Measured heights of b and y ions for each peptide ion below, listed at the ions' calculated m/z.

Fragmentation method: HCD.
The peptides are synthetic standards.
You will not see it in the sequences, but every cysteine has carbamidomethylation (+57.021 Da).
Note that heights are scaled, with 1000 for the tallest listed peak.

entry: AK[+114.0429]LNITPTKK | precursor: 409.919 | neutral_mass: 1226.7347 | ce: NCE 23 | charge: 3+
147.11 -> I=10 = y1
237.16 -> I=100 = y4^2
275.21 -> I=30 = y2
287.68 -> I=60 = y5^2
314.18 -> I=20 = b2
327.70 -> I=30 = b5^2
376.26 -> I=30 = y3
378.22 -> I=180 = b6^2
401.25 -> I=20 = y7^2
427.27 -> I=20 = b3
457.79 -> I=60 = y8^2
473.31 -> I=1000 = y4
541.31 -> I=230 = b4
574.36 -> I=170 = y5
578.86 -> I=10 = y9^2
654.39 -> I=410 = b5
687.44 -> I=20 = y6
755.44 -> I=30 = b6

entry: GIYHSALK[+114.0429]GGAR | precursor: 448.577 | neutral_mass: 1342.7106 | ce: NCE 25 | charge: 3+
171.11 -> I=70 = b2
175.12 -> I=60 = y1
301.67 -> I=310 = y5^2
303.18 -> I=110 = y3
334.18 -> I=10 = b3
358.21 -> I=120 = y6^2
360.20 -> I=1000 = y4
393.73 -> I=20 = y7^2
437.25 -> I=40 = y8^2
471.24 -> I=40 = b4
492.77 -> I=180 = b8^2
505.78 -> I=130 = y9^2
521.28 -> I=90 = b9^2
549.79 -> I=30 = b10^2
558.27 -> I=60 = b5
587.31 -> I=460 = y10^2
602.34 -> I=190 = y5
629.30 -> I=230 = b6
643.85 -> I=40 = y11^2
742.39 -> I=330 = b7
786.46 -> I=20 = y7
873.49 -> I=90 = y8

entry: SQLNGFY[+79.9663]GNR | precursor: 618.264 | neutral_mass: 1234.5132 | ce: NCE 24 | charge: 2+
175.12 -> I=40 = y1
216.10 -> I=1000 = b2
289.16 -> I=10 = y2
329.18 -> I=280 = b3
346.18 -> I=90 = y3
397.16 -> I=20 = y6^2
443.22 -> I=100 = b4
454.18 -> I=60 = y7^2
500.25 -> I=30 = b5
510.72 -> I=290 = y8^2
574.75 -> I=30 = y9^2
589.21 -> I=220 = y4
647.31 -> I=10 = b6
736.28 -> I=130 = y5
793.30 -> I=580 = y6
907.35 -> I=690 = y7
1020.43 -> I=650 = y8

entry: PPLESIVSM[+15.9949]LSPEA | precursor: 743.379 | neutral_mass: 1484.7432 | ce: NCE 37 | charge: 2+
219.10 -> I=90 = y2
308.20 -> I=90 = b3
316.15 -> I=1000 = y3
403.18 -> I=50 = y4
437.24 -> I=260 = b4
524.27 -> I=210 = b5
637.36 -> I=260 = b6
736.42 -> I=260 = b7
823.46 -> I=140 = b8
970.49 -> I=90 = b9
1083.58 -> I=40 = b10
1170.61 -> I=40 = b11

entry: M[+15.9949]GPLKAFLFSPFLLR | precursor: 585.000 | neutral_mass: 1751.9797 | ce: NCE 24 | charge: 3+
175.12 -> I=20 = y1
205.06 -> I=40 = b2
274.68 -> I=20 = y4^2
288.20 -> I=30 = y2
323.21 -> I=700 = y5^2
366.72 -> I=310 = y6^2
381.20 -> I=50 = b7^2
401.29 -> I=50 = y3
415.20 -> I=60 = b4
437.75 -> I=140 = b8^2
440.26 -> I=40 = y7^2
511.28 -> I=170 = b9^2
543.30 -> I=30 = b5
548.36 -> I=120 = y4
554.80 -> I=200 = b10^2
614.33 -> I=20 = b6
645.41 -> I=1000 = y5
669.90 -> I=10 = y11^2
732.44 -> I=510 = y6
761.40 -> I=190 = b7
774.97 -> I=60 = y13^2
803.48 -> I=40 = y14^2
874.49 -> I=390 = b8
879.51 -> I=310 = y7
992.59 -> I=20 = y8
1021.55 -> I=140 = b9
1108.59 -> I=110 = b10

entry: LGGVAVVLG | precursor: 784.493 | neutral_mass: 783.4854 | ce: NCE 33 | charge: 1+
171.11 -> I=140 = b2
189.12 -> I=90 = y2
228.13 -> I=200 = b3
288.19 -> I=40 = y3
327.20 -> I=380 = b4
387.26 -> I=10 = y4
398.24 -> I=800 = b5
497.31 -> I=1000 = b6
596.38 -> I=250 = b7
709.46 -> I=20 = b8

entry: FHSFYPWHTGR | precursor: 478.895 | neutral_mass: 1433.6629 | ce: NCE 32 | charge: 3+
175.12 -> I=180 = y1
232.14 -> I=90 = y2
235.63 -> I=260 = y4^2
285.13 -> I=840 = b2
328.67 -> I=60 = y5^2
333.19 -> I=640 = y3
372.17 -> I=120 = b3
377.19 -> I=560 = y6^2
458.72 -> I=200 = y7^2
470.25 -> I=1000 = y4
519.24 -> I=60 = b4
575.78 -> I=70 = y9^2
644.30 -> I=20 = y10^2
656.33 -> I=400 = y5
682.30 -> I=220 = b5
753.38 -> I=990 = y6
779.35 -> I=20 = b6
916.44 -> I=130 = y7

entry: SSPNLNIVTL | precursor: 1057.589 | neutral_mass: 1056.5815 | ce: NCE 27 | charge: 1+
233.15 -> I=30 = y2
332.22 -> I=30 = y3
386.17 -> I=110 = b4
445.30 -> I=10 = y4
499.25 -> I=340 = b5
559.34 -> I=30 = y5
613.29 -> I=370 = b6
672.43 -> I=20 = y6
726.38 -> I=1000 = b7
825.45 -> I=460 = b8
883.52 -> I=370 = y8
926.49 -> I=160 = b9

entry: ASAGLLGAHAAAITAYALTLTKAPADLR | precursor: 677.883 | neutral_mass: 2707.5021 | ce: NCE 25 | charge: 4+
159.08 -> I=254 = b2
287.14 -> I=51 = b4
288.20 -> I=186 = y2
400.22 -> I=85 = b5
460.75 -> I=34 = b11^2
492.80 -> I=34 = y9^2
496.27 -> I=51 = b12^2
513.30 -> I=51 = b6
535.64 -> I=51 = y15^3
543.32 -> I=51 = y10^2
552.81 -> I=34 = b13^2
571.32 -> I=102 = y5
599.86 -> I=68 = y11^2
603.34 -> I=17 = b14^2
635.38 -> I=102 = y12^2
642.36 -> I=68 = y6
713.74 -> I=68 = y21^3
716.91 -> I=237 = y13^2
732.74 -> I=322 = y22^3
752.43 -> I=186 = y14^2
770.45 -> I=695 = y7
778.42 -> I=17 = b9
802.95 -> I=339 = y15^2
808.13 -> I=136 = y24^3
827.14 -> I=763 = y25^3
845.47 -> I=34 = b27^3
850.82 -> I=1000 = y26^3
859.50 -> I=51 = y16^2
871.50 -> I=34 = y8
879.83 -> I=237 = y27^3
895.01 -> I=102 = y17^2
920.49 -> I=51 = b11
930.53 -> I=51 = y18^2
966.05 -> I=51 = y19^2
984.58 -> I=17 = y9
991.53 -> I=102 = b12
1034.58 -> I=51 = y20^2
1104.62 -> I=51 = b13

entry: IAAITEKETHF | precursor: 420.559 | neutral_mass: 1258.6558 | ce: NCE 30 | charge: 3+
166.09 -> I=160 = y1
185.13 -> I=460 = b2
256.17 -> I=150 = b3
303.15 -> I=370 = y2
331.17 -> I=40 = y5^2
395.69 -> I=30 = y6^2
404.19 -> I=250 = y3
446.21 -> I=580 = y7^2
502.76 -> I=460 = y8^2
533.24 -> I=190 = y4
538.27 -> I=450 = y9^2
573.79 -> I=630 = y10^2
661.33 -> I=400 = y5
790.37 -> I=340 = y6
891.42 -> I=1000 = y7
1004.50 -> I=150 = y8
1075.54 -> I=20 = y9